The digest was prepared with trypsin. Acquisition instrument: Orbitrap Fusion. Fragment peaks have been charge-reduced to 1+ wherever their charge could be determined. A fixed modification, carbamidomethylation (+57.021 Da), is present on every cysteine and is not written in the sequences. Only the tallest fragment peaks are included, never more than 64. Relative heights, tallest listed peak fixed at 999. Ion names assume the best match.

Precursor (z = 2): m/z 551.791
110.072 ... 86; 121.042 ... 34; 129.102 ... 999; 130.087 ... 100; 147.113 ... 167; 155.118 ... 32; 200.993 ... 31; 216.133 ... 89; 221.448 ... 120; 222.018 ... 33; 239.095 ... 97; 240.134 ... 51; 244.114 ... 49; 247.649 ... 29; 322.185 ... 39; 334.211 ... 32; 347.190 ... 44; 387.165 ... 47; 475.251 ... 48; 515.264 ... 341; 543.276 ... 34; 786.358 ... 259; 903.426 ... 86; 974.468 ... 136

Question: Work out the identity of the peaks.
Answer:
- y1, 147.113
- y3, 347.190
- y5, 475.251
- y9, 903.426
- y10, 974.468
- y1-18, 129.102
- y1-17, 130.087
- p-17^2+, 543.276

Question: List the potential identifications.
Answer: KADEALGAAQ(deam)K
Chance of being right: 98%

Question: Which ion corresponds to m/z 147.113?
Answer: mz=147.113; ion=y1; description=the last residue (K), charge 1+